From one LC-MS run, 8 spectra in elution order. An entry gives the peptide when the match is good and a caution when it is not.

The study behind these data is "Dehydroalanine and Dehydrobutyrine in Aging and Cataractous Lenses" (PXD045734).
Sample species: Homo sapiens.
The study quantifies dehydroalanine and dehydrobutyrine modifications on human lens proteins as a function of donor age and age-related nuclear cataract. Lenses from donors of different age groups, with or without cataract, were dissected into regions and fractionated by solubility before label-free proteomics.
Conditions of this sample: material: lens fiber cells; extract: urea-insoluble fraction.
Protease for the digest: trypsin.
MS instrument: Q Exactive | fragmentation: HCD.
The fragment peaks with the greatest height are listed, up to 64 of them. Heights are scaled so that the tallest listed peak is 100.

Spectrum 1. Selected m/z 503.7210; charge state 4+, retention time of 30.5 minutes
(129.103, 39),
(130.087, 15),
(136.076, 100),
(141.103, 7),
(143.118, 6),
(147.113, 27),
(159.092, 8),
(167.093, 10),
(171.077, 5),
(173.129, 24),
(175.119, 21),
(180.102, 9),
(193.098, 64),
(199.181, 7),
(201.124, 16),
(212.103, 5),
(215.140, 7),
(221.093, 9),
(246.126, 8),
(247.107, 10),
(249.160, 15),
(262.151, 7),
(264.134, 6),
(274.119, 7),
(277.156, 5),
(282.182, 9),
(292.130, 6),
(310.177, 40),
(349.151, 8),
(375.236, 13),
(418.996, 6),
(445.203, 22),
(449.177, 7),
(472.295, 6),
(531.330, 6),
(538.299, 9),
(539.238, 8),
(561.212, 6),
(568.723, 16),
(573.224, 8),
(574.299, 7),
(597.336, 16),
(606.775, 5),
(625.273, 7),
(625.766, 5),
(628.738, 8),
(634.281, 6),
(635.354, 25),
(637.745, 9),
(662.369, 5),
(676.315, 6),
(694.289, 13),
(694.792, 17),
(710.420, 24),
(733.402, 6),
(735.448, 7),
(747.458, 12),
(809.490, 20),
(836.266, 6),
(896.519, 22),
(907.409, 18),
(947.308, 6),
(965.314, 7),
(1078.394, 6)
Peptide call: GYQYILEC(cam)DH(cam)HGGDYK
Confidence in the match: 50%
Close rivals: GYQYILEC(cam)D(cam)HHGGDYK (prob. 10%); GYQYILEC(cam)DHH(cam)GGDYK (prob. 10%)
Positional isomers that this scan does not fully resolve.
Observed mass: 2010.855 Da
Annotated peaks, assuming the first: 136.08 [imm Y] | 193.10 [a(2)] | 310.18 [y(2)] | 129.10 [y(1)-H2O] | 147.11 [y(1)] | 694.79 [y(11)^2+ 13C] | 130.09 [y(1)-NH3] | 694.29 [y(11)^2+] | 637.75 [y(10)^2+] | 221.09 [b(2)] | 349.15 [b(3)] | 573.22 [y(9)^2+] | 628.74 [y(10)-H2O^2+]

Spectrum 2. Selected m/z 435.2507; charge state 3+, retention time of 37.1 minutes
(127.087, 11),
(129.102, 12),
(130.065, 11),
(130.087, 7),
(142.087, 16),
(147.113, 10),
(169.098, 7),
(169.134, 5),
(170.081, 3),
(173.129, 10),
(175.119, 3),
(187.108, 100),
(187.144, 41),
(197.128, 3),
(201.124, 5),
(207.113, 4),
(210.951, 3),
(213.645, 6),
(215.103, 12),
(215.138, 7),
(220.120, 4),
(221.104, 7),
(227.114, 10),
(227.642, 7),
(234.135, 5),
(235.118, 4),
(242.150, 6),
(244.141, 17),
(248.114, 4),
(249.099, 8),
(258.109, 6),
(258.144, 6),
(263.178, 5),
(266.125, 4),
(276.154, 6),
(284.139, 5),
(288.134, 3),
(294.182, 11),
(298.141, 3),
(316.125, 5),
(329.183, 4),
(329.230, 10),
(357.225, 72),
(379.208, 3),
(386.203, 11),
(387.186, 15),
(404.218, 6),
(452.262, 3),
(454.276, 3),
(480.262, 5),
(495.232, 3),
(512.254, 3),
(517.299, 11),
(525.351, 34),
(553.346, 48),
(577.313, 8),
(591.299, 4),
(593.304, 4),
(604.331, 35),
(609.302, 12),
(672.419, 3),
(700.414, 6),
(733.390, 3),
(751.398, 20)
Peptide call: SRLPVFSLQEK
Confidence in the match: 99%
PTMs: none
Calculated monoisotopic mass: 1302.7296 Da
Backbone bonds with an ion: 9 of 10
Observed mass: 1302.730 Da
Specificity: one end was not made by the enzyme
Annotated peaks: 357.23 [b(3)] | 553.35 [b(5)] | 604.33 [y(5)] | 525.35 [a(5)] | 751.40 [y(6)] | 244.14 [b(2)] | 387.19 [y(3)-NH3] | 129.10 [y(1)-H2O] | 517.30 [y(4)] | 386.20 [y(3)-H2O] | 329.23 [a(3)] | 173.13 [int SL-CO] | 147.11 [y(1)] | 227.11 [b(2)-NH3] | 130.09 [y(1)-NH3] | 227.64 [b(4)^2+] | 258.11 [int QE] | 242.15 [int LQ] | 276.15 [y(2)] | 404.22 [y(3)] | 258.14 [y(2)-H2O] | 700.41 [b(6)] | 201.12 [int SL] | 169.13 [int PV-CO] | 329.18 [int SLQ] | 672.42 [a(6)] | 454.28 [b(4)] | 733.39 [y(6)-H2O] | 197.13 [int PV]

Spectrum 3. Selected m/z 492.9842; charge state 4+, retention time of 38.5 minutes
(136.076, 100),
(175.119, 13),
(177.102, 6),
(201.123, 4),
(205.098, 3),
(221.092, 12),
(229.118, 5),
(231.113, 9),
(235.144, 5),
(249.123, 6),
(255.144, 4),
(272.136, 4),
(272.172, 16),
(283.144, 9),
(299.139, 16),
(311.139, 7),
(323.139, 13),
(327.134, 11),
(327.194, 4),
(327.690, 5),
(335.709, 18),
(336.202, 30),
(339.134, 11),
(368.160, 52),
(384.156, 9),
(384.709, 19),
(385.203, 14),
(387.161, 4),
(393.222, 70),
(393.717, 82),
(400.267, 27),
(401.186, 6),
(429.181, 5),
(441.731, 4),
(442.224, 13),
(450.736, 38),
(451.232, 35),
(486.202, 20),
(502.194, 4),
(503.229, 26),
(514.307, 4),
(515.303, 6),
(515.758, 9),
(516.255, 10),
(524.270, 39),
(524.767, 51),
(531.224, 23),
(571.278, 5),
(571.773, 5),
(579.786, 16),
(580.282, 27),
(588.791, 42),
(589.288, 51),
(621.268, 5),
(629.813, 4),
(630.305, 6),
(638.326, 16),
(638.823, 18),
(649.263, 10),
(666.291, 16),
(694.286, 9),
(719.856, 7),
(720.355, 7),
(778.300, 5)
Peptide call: YGFYYVEFN(deam)DRNKPR
Confidence in the match: 85%
Close rivals: YGFYYVEFNDRN(deam)KPR (prob. 15%)
Positional isomers that this scan does not fully resolve.
PTMs: deamidation on N9
Calculated monoisotopic mass: 1967.9166 Da
Backbone bonds with an ion: 13 of 14
Observed mass: 1967.908 Da
Annotated peaks, assuming the first: 136.08 [imm Y] | 393.22 [y(6)^2+] | 368.16 [b(3)] | 589.29 [y(9)^2+ 13C] | 588.79 [y(9)^2+] | 524.27 [y(8)^2+] | 450.74 [y(7)^2+] | 400.27 [y(3)] | 580.28 [y(9)-NH3^2+] | 503.23 [a(4)] | 531.22 [b(4)] | 384.71 [y(6)-NH3^2+] | 335.71 [y(5)^2+] | 638.82 [y(10)^2+ 13C] | 666.29 [a(5)] | 638.33 [y(10)^2+] | 299.14 [int YY-CO] | 579.79 [y(9)-H2O^2+] | 272.17 [y(2)] | 175.12 [y(1)] | 442.22 [y(7)-NH3^2+] | 221.09 [b(2)] | 327.13 [int YY] | 516.26 [y(8)-NH3^2+ 13C] | 515.76 [y(8)-NH3^2+] | 694.29 [b(5)] | 283.14 [int FY-CO] | 311.14 [int FY] | 720.36 [y(11)^2+ 13C] | 719.86 [y(11)^2+] | 177.10 [int GF-CO] | 229.12 [int VE] | 201.12 [int VE-CO] | 514.31 [y(4)] | 387.16 [int N(deam)DR] | 441.73 [y(7)-H2O^2+] | 255.14 [y(2)-NH3] | 629.81 [y(10)-NH3^2+] | 327.19 [y(5)-NH3^2+] | 272.14 [int DR] | 205.10 [int GF]

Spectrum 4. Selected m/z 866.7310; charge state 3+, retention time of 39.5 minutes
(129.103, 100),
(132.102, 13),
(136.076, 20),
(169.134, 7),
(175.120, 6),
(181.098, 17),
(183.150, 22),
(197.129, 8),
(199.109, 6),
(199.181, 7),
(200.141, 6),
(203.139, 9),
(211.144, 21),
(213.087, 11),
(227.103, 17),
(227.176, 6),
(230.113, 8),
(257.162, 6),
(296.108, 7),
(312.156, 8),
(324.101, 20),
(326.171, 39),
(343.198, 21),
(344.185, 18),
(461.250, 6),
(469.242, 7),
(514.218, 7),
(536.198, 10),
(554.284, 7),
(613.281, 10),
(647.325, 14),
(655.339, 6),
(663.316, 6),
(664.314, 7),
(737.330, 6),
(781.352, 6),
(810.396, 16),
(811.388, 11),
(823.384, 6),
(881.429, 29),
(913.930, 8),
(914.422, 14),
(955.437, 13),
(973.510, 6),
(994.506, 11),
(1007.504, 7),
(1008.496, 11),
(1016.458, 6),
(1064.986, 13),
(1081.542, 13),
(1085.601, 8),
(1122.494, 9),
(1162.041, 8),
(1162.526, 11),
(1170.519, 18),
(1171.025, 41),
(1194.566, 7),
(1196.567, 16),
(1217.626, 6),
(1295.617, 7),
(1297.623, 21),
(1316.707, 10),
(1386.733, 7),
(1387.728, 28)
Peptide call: YC(cam)LGN(deam)KC(cam)YLQTDSIAYWNATR
Confidence in the match: 80%
Close rivals: YC(cam)LGNKC(cam)YLQ(deam)TDSIAYWNATR (prob. 10%)
Positional isomers that this scan does not fully resolve.
Observed mass: 2597.171 Da
Annotated peaks, assuming the first: 881.43 [y(7)] | 343.20 [int LQT] | 1297.62 [y(11)] | 324.10 [b(2)] | 136.08 [imm Y] | 810.40 [y(6)] | 1196.57 [y(10)] | 647.33 [y(5)] | 1081.54 [y(9)] | 994.51 [y(8)] | 296.11 [a(2)] | 461.25 [y(4)] | 737.33 [b(6)] | 175.12 [y(1)]

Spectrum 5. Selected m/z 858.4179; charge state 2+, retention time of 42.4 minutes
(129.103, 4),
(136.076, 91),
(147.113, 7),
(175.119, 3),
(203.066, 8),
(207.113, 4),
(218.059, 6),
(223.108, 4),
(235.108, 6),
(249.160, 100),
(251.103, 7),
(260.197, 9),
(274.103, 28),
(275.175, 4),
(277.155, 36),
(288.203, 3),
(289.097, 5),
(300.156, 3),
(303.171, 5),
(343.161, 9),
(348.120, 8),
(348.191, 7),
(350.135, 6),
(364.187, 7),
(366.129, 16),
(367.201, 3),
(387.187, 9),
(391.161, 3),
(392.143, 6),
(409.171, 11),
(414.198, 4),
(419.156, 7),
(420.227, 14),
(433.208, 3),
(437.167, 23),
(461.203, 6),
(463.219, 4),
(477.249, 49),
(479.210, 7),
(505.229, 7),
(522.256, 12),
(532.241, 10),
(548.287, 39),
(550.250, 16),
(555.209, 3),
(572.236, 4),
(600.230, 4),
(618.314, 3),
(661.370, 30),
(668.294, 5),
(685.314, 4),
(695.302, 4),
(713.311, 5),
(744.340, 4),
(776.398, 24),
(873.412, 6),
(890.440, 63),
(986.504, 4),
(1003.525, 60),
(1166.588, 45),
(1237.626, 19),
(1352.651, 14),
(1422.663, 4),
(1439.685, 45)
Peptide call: LYSN(deam)AYLNDLAGC(cam)IK
Confidence in the match: 99%
PTMs: deamidation on N4 and carbamidomethylation on C13
Calculated monoisotopic mass: 1714.8236 Da
Backbone bonds with an ion: 13 of 14
Observed mass: 1714.821 Da
Annotated peaks: 249.16 [a(2)] | 136.08 [imm Y] | 890.44 [y(8)] | 1003.53 [y(9)] | 477.25 [y(4)] | 1439.69 [y(13)] | 1166.59 [y(10)] | 548.29 [y(5)] | 277.16 [b(2)] | 661.37 [y(6)] | 274.10 [int SN(deam)A] | 776.40 [y(7)] | 437.17 [int YSN(deam)A] | 1237.63 [y(11)] | 550.25 [b(5)] | 366.13 [int YSN(deam)] | 1352.65 [y(12)] | 420.23 [y(3)] | 522.26 [a(5)] | 532.24 [b(5)-H2O] | 343.16 [int LND] | 260.20 [y(2)] | 348.12 [int YSN(deam)-H2O] | 203.07 [int SN(deam)] | 348.19 [int AYL] | 364.19 [b(3)] | 251.10 [int YS] | 479.21 [b(4)] | 147.11 [y(1)] | 350.14 [int N(deam)AY] | 235.11 [int AY] | 461.20 [b(4)-H2O] | 873.41 [y(8)-NH3] | 218.06 [int GC(cam)] | 289.10 [int AGC(cam)] | 713.31 [b(6)] | 129.10 [y(1)-H2O] | 695.30 [b(6)-H2O] | 207.11 [int AY-CO] | 414.20 [int NDLA] | 685.31 [a(6)] | 463.22 [int N(deam)AYL] | 1422.66 [y(13)-NH3] | 986.50 [y(9)-NH3] | 223.11 [int YS-CO] | 300.16 [int DLA]

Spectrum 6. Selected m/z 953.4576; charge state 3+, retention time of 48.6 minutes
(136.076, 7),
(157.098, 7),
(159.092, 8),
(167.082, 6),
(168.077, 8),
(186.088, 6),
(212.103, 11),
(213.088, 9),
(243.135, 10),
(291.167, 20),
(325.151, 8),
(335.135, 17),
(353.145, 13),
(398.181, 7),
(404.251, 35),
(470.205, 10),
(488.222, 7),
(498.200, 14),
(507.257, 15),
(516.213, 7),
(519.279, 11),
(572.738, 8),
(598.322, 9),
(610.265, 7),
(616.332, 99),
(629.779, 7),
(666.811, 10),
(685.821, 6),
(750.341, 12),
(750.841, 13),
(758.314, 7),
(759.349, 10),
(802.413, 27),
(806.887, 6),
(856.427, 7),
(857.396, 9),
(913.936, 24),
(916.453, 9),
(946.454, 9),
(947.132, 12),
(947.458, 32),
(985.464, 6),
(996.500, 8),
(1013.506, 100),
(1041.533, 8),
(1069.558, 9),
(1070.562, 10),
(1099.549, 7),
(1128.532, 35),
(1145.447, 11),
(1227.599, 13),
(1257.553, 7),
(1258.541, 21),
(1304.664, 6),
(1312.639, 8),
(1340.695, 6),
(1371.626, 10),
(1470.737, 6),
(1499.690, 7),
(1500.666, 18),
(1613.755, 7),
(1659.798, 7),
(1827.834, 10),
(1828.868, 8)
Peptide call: QGPSYQN(deam)DRDLIELVDPNWPDLGSK with an M+1 precursor
Confidence in the match: 85%
Close rivals: QGPSYQ(deam)NDRDLIELVDPNWPDLGSK with an M+1 precursor (prob. 5%)
PTMs: deamidation on N7
Calculated monoisotopic mass: 2856.3566 Da
Backbone bonds with an ion: 12 of 24
Observed mass: 2857.351 Da (M+1 peak)
Annotated peaks, assuming the first: 1013.51 [y(9)] | 616.33 [y(6)] | 1128.53 [y(10)] | 404.25 [y(4)] | 947.46 [prec-NH3^3+] | 802.41 [y(7)] | 913.94 [b(16)-H2O^2+] | 1258.54 [b(11)-NH3] | 291.17 [y(3)] | 1500.67 [b(13)-NH3] | 507.26 [y(9)^2+] | 750.84 [b(13)-NH3^2+] | 353.15 [b(4)-NH3] | 1227.60 [y(11)] | 947.13 [prec-H2O^3+] | 750.34 [b(13)-H2O^2+] | 1145.45 [b(10)-NH3] | 212.10 [int PN] | 519.28 [y(5)] | 243.14 [int IE] | 1827.83 [b(16)-NH3] | 759.35 [b(13)^2+] | 1371.63 [b(12)-NH3] | 916.45 [y(8)] | 598.32 [y(6)-H2O] | 213.09 [int DP] | 159.09 [imm W] | 1041.53 [y(18)^2+] | 168.08 [b(2)-H2O] | 572.74 [b(10)-H2O^2+] | 610.27 [int PNWPD] | 629.78 [b(11)-NH3^2+] | 516.21 [b(5)-NH3] | 1613.76 [b(14)-NH3] | 758.31 [b(7)-H2O] | 136.08 [imm Y] | 1499.69 [b(13)-H2O] | 398.18 [int PNW] | 1257.55 [b(11)-H2O] | 856.43 [b(15)-H2O^2+] | 806.89 [b(14)-H2O^2+] | 685.82 [b(12)-H2O^2+] | 1340.70 [y(12)] | 186.09 [b(2)]

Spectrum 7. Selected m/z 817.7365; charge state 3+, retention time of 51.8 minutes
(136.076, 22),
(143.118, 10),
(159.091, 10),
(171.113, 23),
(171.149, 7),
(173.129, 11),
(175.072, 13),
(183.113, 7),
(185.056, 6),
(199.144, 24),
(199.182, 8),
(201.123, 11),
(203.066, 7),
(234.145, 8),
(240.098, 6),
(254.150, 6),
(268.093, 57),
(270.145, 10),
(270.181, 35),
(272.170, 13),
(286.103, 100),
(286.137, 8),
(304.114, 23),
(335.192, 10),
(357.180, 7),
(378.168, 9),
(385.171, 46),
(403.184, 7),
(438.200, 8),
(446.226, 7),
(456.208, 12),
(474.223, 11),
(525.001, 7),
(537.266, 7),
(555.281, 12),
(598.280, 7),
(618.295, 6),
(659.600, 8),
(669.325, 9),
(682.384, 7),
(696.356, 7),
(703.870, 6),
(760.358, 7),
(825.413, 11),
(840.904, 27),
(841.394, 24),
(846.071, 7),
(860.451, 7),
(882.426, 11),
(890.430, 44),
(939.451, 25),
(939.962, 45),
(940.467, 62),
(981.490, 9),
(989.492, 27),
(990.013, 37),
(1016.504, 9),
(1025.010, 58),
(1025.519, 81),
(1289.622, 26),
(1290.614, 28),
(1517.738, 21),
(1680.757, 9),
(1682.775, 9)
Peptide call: DSTVAVVVYDITNLNSFQQTSK, carrying a sodium ion in place of a proton (+21.982 Da) at an undetermined site
Confidence in the match: 90%
Observed mass: 2450.188 Da
Annotated peaks: 286.10 [b(3)-H2O] | 1025.52 [y(18)^2+ 13C] | 940.47 [y(16)^2+ 13C] | 1025.01 [y(18)^2+] | 385.17 [b(4)-H2O] | 939.96 [y(16)^2+] | 890.43 [y(15)^2+] | 270.18 [int VAV] | 989.49 [y(17)^2+] | 840.90 [y(14)^2+] | 939.45 [y(8)] | 199.14 [int VV] | 304.11 [b(3)] | 171.11 [int VA] | 136.08 [imm Y] | 1517.74 [y(13)] | 175.07 [a(2)] | 456.21 [b(5)-H2O] | 555.28 [b(6)-H2O] | 825.41 [y(7)] | 201.12 [int TV] | 474.22 [b(5)] | 173.13 [int TV-CO] | 335.19 [y(3)] | 159.09 [y(3)-H2O^2+] | 143.12 [int VA-CO] | 1680.76 [y(14)] | 1016.50 [y(18)-NH3^2+] | 234.15 [y(2)] | 403.18 [b(4)] | 446.23 [y(4)-NH3] | 171.15 [int VV-CO] | 203.07 [b(2)] | 183.11 [int TV-H2O] | 185.06 [b(2)-H2O]

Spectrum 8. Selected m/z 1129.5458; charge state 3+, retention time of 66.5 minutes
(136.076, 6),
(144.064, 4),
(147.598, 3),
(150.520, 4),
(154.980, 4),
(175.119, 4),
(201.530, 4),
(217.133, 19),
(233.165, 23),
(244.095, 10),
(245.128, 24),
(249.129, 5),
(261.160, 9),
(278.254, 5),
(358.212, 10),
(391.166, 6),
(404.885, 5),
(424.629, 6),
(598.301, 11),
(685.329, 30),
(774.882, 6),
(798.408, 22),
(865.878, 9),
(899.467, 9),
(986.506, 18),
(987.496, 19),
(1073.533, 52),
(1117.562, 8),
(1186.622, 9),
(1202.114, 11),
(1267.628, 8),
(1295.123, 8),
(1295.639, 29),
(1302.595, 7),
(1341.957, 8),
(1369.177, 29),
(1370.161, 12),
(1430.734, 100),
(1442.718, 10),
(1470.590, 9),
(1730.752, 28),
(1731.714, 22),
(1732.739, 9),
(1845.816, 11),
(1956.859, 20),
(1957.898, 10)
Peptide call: LFDQFFGEGLFEYDLLPFLSSTISPYYR with a sodium ion in place of a proton (+21.982 Da) (unlocalised)
Confidence in the match: 40%
Observed mass: 3385.616 Da
Annotated peaks: 1430.73 [y(12)] | 1073.53 [y(9)] | 685.33 [y(5)] | 1730.75 [b(14)] | 245.13 [int PF] | 233.17 [a(2)] | 798.41 [y(6)] | 217.13 [int PF-CO] | 986.51 [y(8)] | 1202.11 [y(20)^2+] | 598.30 [y(4)] | 244.10 [int DQ] | 358.21 [int LPF] | 1186.62 [y(10)] | 899.47 [y(7)] | 261.16 [b(2)] | 1295.12 [y(22)^2+] | 391.17 [int FDQ] | 136.08 [imm Y] | 175.12 [y(1)]